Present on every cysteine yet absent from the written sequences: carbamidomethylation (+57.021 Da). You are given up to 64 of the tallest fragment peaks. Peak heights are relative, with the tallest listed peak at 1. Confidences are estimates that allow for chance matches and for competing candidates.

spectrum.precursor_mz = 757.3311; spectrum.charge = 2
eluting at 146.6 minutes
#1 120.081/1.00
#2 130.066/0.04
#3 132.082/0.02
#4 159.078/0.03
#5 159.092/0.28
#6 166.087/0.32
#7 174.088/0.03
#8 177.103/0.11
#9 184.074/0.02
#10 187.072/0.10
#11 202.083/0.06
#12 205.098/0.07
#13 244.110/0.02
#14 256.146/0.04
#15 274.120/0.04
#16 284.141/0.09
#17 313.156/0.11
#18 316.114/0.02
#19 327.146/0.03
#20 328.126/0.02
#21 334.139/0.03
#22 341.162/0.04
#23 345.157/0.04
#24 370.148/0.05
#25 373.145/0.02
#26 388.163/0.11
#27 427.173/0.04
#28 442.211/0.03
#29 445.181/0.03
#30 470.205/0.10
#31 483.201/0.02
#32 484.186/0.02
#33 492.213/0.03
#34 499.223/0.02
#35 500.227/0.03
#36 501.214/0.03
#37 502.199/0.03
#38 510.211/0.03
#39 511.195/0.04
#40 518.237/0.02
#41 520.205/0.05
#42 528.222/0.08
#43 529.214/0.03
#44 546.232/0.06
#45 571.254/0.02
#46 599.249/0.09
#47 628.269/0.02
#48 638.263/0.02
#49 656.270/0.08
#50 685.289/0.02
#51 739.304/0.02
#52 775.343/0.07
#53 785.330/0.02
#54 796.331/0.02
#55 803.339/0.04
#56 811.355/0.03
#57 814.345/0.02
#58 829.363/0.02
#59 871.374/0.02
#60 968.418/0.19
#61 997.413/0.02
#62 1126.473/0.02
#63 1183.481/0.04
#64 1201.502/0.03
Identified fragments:
166.09: y1 +F
313.16: y2 +F
499.22: y4 +EG
628.27: y5 +E
685.29: y6 +G
871.37: y7 +W
968.42: y8 +P
1126.47: y10 +GT
202.08: b2 +NS
388.16: b3 +W
445.18: b4 +G
546.23: b5 +T
829.36: b7 +PW
1201.50: b11
184.07: b2-H2O
370.15: b3-H2O
427.17: b4-H2O
528.22: b5-H2O
529.21: b5-NH3
811.36: b7-H2O
997.41: b9-H2O
1183.48: b11-H2O
174.09: a2
518.24: a5
159.08: int GT
177.10: int GF-CO
187.07: int GE
205.10: int GF
244.11: int WG
256.15: int PW-CO
274.12: int SW
284.14: int PW
316.11: int GEE
327.15: int WGT-H2O
334.14: int EGF
341.16: int PWG
345.16: int WGT
442.21: int WGTP
470.21: int PWGE
502.20: int WGEE
599.25: int PWGEE
656.27: int PWGEEG
120.08: imm F
159.09: imm W
Best hit: NSWGTPWGEEGFF
Match probability: 0.99
Next best: -
Modifications: none; Molecular formula: C72H88N16O21; Calculated monoisotopic mass: 1512.6310 Da; Share of listed intensity explained: 87%; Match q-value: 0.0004; Organism: Nematostella vectensis; Order taken from the database: N1-S2, E10-G11

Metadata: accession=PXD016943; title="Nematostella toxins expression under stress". Taxonomy: Nematostella vectensis. Recorded for this sample: material: whole polyps (3 females pooled); strain: North Carolina population; treatment: control (20 °C, normal conditions). For digestion, trypsin was used. Fragmentation by HCD; spectra measured on Q Exactive.